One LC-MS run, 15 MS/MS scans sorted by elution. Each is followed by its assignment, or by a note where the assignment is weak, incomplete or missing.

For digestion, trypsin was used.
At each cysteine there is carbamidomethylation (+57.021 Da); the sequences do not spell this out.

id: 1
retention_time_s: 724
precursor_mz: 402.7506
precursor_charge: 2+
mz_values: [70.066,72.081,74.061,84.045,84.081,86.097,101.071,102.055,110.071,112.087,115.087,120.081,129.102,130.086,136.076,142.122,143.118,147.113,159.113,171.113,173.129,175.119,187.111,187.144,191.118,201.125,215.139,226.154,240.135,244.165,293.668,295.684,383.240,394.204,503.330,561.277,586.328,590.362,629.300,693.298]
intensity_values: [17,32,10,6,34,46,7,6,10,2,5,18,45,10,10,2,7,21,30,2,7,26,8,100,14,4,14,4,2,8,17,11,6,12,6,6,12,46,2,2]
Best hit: TISSIKR (confidence 65%); or another sequence or form (confidence 35%)
Ions assigned:
74.061	a1
84.081	K-17 immonium
86.097	L/I immonium
112.087	R-17 immonium
173.129	int(IS-28)
175.119	y1
187.144	a2
201.125	int(IS)
215.139	b2
295.684	y5^2
503.330	y4
590.362	y5

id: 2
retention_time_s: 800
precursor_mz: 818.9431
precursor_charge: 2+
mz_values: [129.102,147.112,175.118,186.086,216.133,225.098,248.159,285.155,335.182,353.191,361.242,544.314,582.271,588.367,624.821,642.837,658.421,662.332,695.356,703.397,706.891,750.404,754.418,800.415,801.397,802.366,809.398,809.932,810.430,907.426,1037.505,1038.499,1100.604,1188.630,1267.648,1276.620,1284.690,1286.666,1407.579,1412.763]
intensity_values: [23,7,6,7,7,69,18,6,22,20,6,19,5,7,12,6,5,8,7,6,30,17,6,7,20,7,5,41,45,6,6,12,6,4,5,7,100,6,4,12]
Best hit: HSKPSAANQQGGIITK (confidence 99%)
Ions assigned:
129.102	y1-18
147.112	y1
186.086	int(AN)
216.133	int(SK)
225.098	b2
248.159	y2
335.182	b3-18
353.191	b3
361.242	y3
582.271	b12^2
588.367	y6
642.837	y13^2
662.332	b7-17
695.356	b14^2
706.891	y14^2
750.404	y15^2
809.932	precursor-18^2
810.430	precursor-17^2
1100.604	y11
1267.648	y13-17
1276.620	b13
1284.690	y13
1412.763	y14

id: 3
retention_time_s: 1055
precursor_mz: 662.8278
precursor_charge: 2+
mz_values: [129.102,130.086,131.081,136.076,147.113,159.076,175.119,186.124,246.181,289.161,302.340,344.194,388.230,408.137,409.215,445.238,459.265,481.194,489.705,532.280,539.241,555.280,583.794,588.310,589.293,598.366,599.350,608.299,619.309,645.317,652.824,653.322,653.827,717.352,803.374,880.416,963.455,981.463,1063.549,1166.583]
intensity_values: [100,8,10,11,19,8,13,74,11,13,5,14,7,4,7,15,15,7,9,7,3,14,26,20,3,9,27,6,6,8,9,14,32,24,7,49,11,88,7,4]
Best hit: SAGKTYEEAVGGR (confidence 99%)
Ions assigned:
131.081	a2
136.076	Y immonium
159.076	b2
175.119	y1
186.124	int(GK)
289.161	y3
344.194	b4
388.230	y4
445.238	b5
459.265	y5
555.280	y10^2
583.794	y11^2
588.310	y6
608.299	b6
619.309	y12^2
653.827	precursor-18^2
717.352	y7
880.416	y8
963.455	y9-18
981.463	y9
1166.583	y11

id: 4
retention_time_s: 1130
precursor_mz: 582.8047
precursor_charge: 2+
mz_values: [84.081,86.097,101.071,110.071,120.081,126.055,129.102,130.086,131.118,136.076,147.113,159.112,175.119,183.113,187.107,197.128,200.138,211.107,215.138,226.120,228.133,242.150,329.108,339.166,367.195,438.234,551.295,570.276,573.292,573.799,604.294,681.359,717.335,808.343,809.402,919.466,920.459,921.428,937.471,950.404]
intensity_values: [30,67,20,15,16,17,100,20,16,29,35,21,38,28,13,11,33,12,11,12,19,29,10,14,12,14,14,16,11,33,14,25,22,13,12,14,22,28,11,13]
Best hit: QVQQGSVAGYK (confidence 99%)
Ions assigned:
84.081	K-17 immonium
101.071	a1
129.102	y1-18
130.086	y1-17
136.076	Y immonium
147.113	y1
200.138	a2
211.107	b2-17
228.133	b2
339.166	b3-17
367.195	y3
438.234	y4
573.799	precursor-18^2
681.359	y7
809.402	y8
919.466	y9-18
920.459	y9-17
937.471	y9

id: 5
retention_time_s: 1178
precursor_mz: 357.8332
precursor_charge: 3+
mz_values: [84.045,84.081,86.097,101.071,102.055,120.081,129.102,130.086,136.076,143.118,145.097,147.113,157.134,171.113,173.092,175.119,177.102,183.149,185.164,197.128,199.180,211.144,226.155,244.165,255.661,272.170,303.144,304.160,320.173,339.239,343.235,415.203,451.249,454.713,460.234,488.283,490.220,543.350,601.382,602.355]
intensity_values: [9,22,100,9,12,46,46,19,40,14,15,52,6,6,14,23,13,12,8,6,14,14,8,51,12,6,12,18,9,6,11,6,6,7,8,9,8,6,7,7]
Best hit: YRFDGEER (confidence 95%)
Ions assigned:
84.045	E-18 immonium
102.055	E immonium
120.081	F immonium
136.076	Y immonium
175.119	y1
303.144	b2-17
304.160	y2
320.173	b2
454.713	y7^2
490.220	y4

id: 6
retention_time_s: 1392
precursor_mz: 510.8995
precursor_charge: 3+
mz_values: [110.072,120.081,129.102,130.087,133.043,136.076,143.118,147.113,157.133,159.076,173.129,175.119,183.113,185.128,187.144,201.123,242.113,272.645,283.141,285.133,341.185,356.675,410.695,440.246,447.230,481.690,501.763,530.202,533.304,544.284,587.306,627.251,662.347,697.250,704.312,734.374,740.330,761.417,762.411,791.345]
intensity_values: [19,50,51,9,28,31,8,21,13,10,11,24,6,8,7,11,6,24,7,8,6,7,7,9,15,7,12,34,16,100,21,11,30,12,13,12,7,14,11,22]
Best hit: SPANCPLSCPANSR (confidence 99%)
Ions assigned:
133.043	C(cam) immonium
175.119	y1
272.645	y5^2
283.141	int(PAN)
447.230	y4
530.202	b5
544.284	y5
627.251	b6
704.312	y6
791.345	y7

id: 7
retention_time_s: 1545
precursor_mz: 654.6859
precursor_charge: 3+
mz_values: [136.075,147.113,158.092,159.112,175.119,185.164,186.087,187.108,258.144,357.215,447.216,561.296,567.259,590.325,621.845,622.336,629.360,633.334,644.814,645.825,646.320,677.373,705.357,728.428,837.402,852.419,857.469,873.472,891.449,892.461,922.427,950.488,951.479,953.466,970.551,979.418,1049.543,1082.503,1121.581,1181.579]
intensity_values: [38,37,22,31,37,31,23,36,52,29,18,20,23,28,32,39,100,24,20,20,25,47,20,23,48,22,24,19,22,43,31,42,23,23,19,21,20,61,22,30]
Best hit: NANQAKHEVLEVPASNIK (confidence 90%)
Ions assigned:
147.113	y1
158.092	a2
186.087	b2
258.144	y5-17^2
357.215	y3-17
447.216	b8^2
629.360	y6
728.428	y7
857.469	y8
970.551	y9

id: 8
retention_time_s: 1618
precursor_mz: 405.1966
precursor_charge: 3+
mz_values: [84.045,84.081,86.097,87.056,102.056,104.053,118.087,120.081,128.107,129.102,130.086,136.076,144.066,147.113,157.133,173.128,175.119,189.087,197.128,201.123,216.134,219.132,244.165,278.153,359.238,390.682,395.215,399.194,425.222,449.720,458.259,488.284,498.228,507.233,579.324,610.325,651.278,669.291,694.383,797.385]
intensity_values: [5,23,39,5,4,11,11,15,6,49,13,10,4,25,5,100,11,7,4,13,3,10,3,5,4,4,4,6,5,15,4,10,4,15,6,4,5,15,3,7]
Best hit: SIDTKEDFMK (confidence 99%)
Ions assigned:
84.045	E-18 immonium
84.081	K-17 immonium
86.097	L/I immonium
102.056	E immonium
104.053	M immonium
120.081	F immonium
129.102	y1-18
130.086	y1-17
147.113	y1
173.128	a2
201.123	b2
278.153	y2
390.682	y6-17^2
399.194	y6^2
425.222	y3
449.720	y7^2
458.259	int(IDTK)
498.228	y8-18^2
507.233	y8^2
651.278	y5-18
669.291	y5
797.385	y6

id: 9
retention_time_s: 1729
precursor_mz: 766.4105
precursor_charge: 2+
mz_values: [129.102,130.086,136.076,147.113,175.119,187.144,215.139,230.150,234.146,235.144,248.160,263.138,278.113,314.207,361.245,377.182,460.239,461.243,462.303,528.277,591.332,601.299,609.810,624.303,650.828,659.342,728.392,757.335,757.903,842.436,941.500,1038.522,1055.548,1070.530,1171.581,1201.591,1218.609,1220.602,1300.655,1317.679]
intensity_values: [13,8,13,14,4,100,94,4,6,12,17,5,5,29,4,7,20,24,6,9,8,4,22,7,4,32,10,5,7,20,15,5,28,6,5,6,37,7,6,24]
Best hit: TIVYNVNHETLTK (confidence 99%)
Ions assigned:
129.102	y1-18
130.086	y1-17
136.076	Y immonium
147.113	y1
187.144	a2
215.139	b2
230.150	y2-18
235.144	int(VY-28)
248.160	y2
263.138	int(VY)
278.113	int(YN)
314.207	b3
361.245	y3
377.182	int(VYN)
528.277	y9^2
591.332	y5
601.299	y10-17^2
609.810	y10^2
650.828	y11-17^2
659.342	y11^2
728.392	y6
757.903	precursor-17^2
842.436	y7
1038.522	y9-17
1055.548	y9
1070.530	b9
1171.581	b10
1201.591	y10-17
1218.609	y10
1300.655	y11-17
1317.679	y11

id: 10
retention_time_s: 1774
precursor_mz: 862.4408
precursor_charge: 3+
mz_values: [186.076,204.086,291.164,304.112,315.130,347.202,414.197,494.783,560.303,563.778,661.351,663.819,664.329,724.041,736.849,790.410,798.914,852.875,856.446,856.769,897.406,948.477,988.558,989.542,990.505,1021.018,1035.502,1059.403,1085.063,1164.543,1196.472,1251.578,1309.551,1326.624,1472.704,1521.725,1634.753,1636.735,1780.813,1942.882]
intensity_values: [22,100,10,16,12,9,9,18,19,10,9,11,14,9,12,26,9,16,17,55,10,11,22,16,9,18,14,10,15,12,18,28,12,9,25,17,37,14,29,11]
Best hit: TDSIKETIKETVNHQAETPTNTK (confidence 90%)
Ions assigned:
304.112	b3
414.197	int(TPTN)
560.303	y5
563.778	y10^2
661.351	y6
790.410	y21^3
798.914	b14^2
856.769	precursor-17^3
1021.018	y18^2
1085.063	y19^2

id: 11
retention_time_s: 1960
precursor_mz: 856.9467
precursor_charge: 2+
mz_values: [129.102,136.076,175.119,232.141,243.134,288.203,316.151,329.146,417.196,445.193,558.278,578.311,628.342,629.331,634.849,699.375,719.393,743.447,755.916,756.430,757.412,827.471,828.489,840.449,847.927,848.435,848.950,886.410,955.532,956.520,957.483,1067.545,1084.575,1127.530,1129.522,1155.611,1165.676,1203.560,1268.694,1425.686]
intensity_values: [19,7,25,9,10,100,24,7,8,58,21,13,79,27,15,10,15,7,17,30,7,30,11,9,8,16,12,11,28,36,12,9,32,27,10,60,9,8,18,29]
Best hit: SDIEIAQEAKPQDIR (confidence 99%)
Ions assigned:
175.119	y1
243.134	int(IE)
288.203	y2
316.151	b3
329.146	int(AQE)
417.196	a4
445.193	b4
558.278	b5
578.311	y10^2
628.342	y5
634.849	y11^2
699.375	y12^2
755.916	y13^2
756.430	y6
827.471	y7
848.435	precursor-17^2
886.410	b8
956.520	y8
1067.545	b10-18
1084.575	y9
1155.611	y10
1268.694	y11
1425.686	b13

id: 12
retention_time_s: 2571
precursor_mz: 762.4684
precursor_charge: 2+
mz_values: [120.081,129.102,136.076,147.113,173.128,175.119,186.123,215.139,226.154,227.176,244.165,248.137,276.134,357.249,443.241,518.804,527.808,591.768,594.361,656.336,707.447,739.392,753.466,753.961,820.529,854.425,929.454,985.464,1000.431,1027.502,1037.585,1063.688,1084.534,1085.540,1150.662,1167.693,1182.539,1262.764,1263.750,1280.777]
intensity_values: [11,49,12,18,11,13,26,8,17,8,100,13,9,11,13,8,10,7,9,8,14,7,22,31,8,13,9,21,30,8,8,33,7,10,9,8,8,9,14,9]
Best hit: QFGKPVQVGIIIPK (confidence 90%)
Ions assigned:
120.081	F immonium
129.102	y1-18
147.113	y1
186.123	int(GK)
226.154	y2-18
227.176	int(II)
244.165	y2
248.137	a2
276.134	b2
357.249	y3
443.241	b4-18
518.804	b10-18^2
527.808	b10^2
594.361	int(PVQVGI)
753.466	precursor-18^2
753.961	precursor-17^2
1037.585	b10-17
1063.688	y10
1150.662	b11-17
1167.693	b11
1262.764	b12-18
1263.750	b12-17
1280.777	b12

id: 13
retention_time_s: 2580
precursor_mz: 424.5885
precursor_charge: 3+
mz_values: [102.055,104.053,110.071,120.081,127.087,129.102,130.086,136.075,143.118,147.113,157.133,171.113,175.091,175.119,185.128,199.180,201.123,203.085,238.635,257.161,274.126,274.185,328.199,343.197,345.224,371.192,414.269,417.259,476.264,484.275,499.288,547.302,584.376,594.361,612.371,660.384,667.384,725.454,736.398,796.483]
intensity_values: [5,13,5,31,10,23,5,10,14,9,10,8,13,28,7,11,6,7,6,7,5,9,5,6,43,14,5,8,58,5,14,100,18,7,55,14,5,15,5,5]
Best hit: KIAEGLIAMAVR (confidence 99%)
Ions assigned:
102.055	E immonium
104.053	M immonium
143.118	int(GL-28)
157.133	int(IA-28)
171.113	int(GL)
175.091	int(AM-28)
175.119	y1
185.128	int(IA)
203.085	int(AM)
238.635	y4^2
257.161	y2-17
274.185	y2
328.199	y3-17
345.224	y3
371.192	int(IAEG)
476.264	y4
499.288	b5
547.302	y5
584.376	a6
594.361	b6-18
612.371	b6
660.384	y6
725.454	b7

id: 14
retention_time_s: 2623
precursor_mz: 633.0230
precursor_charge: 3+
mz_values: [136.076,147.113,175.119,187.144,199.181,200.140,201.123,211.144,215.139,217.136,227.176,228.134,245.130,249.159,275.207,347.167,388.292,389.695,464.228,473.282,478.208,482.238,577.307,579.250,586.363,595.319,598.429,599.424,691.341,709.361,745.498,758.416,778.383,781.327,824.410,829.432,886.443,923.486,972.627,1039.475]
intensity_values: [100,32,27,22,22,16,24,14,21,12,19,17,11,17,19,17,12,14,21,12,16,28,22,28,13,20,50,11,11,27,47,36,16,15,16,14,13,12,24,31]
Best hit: HGSLSINSENIFPIIKK (confidence 99%)
Ions assigned:
147.113	y1
199.181	int(II-28)
200.140	int(IN-28)
201.123	int(SL)
211.144	int(PI)
217.136	int(FP-28)
227.176	int(II)
228.134	int(IN)
245.130	int(FP)
275.207	y2
388.292	y3
389.695	b8-18^2
464.228	b5-18
482.238	b5
577.307	b6-18
595.319	b6
598.429	y5
709.361	b7
745.498	y6
778.383	b8-18
972.627	y8
1039.475	b10

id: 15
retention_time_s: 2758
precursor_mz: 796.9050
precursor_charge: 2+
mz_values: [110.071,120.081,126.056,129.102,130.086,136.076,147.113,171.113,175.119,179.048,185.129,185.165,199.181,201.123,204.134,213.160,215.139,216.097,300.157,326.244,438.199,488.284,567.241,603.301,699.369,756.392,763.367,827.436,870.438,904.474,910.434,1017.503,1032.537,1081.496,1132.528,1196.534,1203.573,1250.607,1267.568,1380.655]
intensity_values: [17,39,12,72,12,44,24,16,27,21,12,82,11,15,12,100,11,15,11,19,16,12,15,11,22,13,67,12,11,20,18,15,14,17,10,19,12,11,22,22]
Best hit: LVIADGNFPVESM[+15.9949]GK (confidence 99%)
Ions assigned:
120.081	F immonium
129.102	y1-18
130.086	y1-17
147.113	y1
185.129	int(IA)
185.165	a2
204.134	y2
213.160	b2
300.157	int(IAD)
326.244	b3
438.199	y4
567.241	y5
699.369	y7-64
763.367	y7
910.434	y8
1017.503	y10-64
1081.496	y10
1132.528	y11-64
1196.534	y11
1267.568	y12
1380.655	y13